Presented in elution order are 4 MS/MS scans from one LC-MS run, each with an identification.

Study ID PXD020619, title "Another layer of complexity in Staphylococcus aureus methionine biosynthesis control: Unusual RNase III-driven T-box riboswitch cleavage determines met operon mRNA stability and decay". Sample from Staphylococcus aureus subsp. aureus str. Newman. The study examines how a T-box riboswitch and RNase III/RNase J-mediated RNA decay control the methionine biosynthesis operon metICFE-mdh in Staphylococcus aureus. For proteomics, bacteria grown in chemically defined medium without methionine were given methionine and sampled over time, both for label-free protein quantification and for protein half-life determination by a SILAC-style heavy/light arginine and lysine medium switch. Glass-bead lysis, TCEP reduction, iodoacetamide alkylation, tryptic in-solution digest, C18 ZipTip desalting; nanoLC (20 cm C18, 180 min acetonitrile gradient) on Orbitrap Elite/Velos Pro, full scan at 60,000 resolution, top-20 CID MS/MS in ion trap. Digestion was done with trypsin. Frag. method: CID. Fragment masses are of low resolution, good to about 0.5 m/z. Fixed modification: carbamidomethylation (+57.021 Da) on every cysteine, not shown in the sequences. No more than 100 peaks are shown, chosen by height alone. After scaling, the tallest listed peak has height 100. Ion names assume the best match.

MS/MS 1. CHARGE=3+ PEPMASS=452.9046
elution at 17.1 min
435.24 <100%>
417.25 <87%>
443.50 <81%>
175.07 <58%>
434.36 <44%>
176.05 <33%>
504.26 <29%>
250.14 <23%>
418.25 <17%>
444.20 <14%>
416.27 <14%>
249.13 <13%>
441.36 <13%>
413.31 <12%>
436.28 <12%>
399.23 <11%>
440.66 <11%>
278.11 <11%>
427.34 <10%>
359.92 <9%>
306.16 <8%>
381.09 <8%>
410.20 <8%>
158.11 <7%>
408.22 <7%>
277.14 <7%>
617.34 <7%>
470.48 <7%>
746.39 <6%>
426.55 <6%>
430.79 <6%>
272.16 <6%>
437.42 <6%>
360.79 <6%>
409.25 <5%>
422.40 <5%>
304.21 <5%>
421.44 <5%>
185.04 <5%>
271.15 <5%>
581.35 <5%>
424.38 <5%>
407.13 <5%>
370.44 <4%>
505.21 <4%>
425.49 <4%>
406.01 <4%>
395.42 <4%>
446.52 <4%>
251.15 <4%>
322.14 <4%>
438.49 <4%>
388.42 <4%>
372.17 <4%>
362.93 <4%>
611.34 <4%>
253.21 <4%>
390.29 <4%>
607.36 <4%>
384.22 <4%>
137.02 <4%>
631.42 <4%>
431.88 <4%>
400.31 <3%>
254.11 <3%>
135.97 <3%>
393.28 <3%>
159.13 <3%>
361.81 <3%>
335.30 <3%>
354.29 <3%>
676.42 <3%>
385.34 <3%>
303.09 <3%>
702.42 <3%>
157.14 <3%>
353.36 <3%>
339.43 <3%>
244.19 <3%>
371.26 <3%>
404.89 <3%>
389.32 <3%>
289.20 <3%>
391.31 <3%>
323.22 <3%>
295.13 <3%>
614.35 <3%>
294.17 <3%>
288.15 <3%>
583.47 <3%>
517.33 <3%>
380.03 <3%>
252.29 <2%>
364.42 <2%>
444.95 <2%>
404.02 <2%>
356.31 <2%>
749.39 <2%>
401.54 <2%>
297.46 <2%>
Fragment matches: 417.25 -> y4; 175.07 -> y1; 504.26 -> y5; 418.25 -> y4 M+1; 249.13 -> b4^2+; 399.23 -> b3; 427.34 -> b7^2+; 306.16 -> b5^2+; 617.34 -> y6; 746.39 -> y7; 271.15 -> b2; 505.21 -> y5 M+1; 611.34 -> b5; 400.31 -> b3 M+1
Potential peptides:
- NRKPDELSGGQR, high
Molecular formula: C54H93N21O20
Theoretical neutral mass: 1355.6906 Da
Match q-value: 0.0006

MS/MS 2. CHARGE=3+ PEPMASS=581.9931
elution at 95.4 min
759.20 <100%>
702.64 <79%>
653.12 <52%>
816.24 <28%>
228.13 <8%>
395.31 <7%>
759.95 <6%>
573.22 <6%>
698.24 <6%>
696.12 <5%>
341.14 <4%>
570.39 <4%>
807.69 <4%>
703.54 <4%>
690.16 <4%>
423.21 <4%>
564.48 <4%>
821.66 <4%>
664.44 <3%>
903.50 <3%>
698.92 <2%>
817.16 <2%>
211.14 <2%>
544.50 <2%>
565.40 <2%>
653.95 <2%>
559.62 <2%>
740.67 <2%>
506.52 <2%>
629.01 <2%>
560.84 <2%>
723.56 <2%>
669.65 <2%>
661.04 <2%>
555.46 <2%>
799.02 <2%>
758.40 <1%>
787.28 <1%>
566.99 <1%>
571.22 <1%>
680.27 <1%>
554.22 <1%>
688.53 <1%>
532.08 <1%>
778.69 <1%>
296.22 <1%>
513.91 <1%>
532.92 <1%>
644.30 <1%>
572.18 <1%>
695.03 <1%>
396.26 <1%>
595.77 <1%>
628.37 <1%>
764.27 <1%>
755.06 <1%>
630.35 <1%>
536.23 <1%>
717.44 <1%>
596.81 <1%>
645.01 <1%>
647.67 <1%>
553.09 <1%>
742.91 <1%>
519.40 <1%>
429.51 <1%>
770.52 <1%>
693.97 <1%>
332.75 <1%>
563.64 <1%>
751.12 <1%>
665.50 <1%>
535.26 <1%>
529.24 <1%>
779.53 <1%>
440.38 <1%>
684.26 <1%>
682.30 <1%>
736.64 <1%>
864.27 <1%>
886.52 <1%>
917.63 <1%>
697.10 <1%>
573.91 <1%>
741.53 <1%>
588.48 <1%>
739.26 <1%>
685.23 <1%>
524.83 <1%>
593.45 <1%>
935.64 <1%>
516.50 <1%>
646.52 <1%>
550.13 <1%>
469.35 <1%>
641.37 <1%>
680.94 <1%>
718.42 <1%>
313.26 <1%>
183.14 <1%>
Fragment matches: 759.20 -> y13^2+; 702.64 -> y12^2+; 653.12 -> y11^2+; 816.24 -> y14^2+; 228.13 -> b2; 341.14 -> b3; 423.21 -> b4-NH3; 211.14 -> b2-NH3; 544.50 -> y14^3+
Potential peptides:
- LNIVNQGLLDPEKYK, high
Molecular formula: C79H130N20O24
Theoretical neutral mass: 1742.9567 Da
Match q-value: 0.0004

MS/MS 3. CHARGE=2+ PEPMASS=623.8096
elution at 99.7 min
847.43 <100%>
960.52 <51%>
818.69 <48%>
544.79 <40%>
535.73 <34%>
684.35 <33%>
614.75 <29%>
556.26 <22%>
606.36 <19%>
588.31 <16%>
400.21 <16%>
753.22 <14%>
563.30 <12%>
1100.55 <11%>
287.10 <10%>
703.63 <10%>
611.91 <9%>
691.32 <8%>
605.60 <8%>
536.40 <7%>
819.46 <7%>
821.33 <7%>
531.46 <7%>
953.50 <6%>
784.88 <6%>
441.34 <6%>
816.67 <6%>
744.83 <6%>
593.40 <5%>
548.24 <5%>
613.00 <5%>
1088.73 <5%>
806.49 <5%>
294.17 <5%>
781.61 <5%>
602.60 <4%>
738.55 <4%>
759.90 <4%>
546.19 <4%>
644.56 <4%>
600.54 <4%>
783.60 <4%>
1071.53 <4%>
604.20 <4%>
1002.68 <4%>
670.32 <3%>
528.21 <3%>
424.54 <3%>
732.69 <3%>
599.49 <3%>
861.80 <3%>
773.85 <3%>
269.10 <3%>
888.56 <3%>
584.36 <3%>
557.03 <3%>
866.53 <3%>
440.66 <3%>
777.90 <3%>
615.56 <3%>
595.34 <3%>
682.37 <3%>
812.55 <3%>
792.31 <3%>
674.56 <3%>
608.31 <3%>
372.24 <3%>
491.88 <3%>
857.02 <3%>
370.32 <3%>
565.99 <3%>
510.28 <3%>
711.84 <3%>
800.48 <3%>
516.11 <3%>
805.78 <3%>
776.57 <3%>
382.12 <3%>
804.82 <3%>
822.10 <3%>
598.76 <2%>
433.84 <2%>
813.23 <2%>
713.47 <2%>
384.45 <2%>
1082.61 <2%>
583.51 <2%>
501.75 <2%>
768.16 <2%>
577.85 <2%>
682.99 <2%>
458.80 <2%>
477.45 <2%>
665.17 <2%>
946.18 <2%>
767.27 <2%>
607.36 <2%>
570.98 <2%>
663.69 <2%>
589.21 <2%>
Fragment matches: 847.43 -> y6; 960.52 -> y7; 544.79 -> y8^2+; 684.35 -> y5; 614.75 -> prec-H2O^2+; 556.26 -> y4; 588.31 -> y9^2+; 400.21 -> b4; 563.30 -> b5; 1100.55 -> b9; 287.10 -> b3; 691.32 -> b6; 953.50 -> b8; 441.34 -> y3; 294.17 -> y2; 1071.53 -> y8-NH3; 269.10 -> b3-H2O; 372.24 -> a4; 1082.61 -> b9-H2O
Potential peptides:
- ASQLYQDFFK, high
Molecular formula: C59H83N13O17
Theoretical neutral mass: 1245.6030 Da
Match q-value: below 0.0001

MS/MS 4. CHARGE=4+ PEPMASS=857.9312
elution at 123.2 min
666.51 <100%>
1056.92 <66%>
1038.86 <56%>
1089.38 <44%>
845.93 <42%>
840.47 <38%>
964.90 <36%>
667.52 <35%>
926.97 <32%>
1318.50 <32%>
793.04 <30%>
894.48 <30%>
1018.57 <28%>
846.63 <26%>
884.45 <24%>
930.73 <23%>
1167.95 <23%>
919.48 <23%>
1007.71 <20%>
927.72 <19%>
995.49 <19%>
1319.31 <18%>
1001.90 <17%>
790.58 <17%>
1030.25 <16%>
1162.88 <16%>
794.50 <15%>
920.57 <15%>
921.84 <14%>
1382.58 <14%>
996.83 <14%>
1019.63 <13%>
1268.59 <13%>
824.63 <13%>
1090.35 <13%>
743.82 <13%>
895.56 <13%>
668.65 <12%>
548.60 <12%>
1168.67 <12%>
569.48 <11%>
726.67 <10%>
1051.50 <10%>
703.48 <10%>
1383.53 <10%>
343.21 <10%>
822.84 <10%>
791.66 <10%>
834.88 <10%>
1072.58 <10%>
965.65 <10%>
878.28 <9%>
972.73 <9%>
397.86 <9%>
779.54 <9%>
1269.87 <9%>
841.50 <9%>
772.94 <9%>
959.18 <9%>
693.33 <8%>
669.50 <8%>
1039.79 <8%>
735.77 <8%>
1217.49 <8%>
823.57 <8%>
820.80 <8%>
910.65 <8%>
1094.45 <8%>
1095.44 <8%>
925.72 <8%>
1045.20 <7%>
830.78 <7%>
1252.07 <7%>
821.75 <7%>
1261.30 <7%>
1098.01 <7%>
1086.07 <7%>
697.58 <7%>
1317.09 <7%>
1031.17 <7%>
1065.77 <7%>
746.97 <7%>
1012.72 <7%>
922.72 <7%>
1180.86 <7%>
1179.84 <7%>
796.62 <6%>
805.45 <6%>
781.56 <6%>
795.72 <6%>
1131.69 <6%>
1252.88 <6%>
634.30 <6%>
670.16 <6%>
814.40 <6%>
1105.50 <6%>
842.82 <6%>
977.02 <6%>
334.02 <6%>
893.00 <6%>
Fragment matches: 666.51 -> y6; 1056.92 -> y27^3+; 1038.86 -> y18^2+; 1089.38 -> y19^2+; 845.93 -> y22^3+; 964.90 -> y25^3+; 667.52 -> y6 M+1; 926.97 -> y24^3+; 1318.50 -> b22^2+; 894.48 -> b7; 930.73 -> y16^2+; 1167.95 -> b19^2+; 1007.71 -> y26^3+; 995.49 -> y17^2+; 1162.88 -> y20^2+; 794.50 -> y7; 1382.58 -> b23^2+; 996.83 -> y9; 1268.59 -> y22^2+; 895.56 -> b7 M+1; 548.60 -> y10^2+; 569.48 -> y5; 726.67 -> y19^3+; 343.21 -> y3; 972.73 -> b16^2+; 397.86 -> y7^2+; 779.54 -> b6; 634.30 -> b5-NH3; 1105.50 -> b9
Potential peptides:
- FNFELKDPNFTSEENMFKDVSDKPLIPAR, fairly high
Molecular formula: C155H234N38O48S
Theoretical neutral mass: 3427.6758 Da
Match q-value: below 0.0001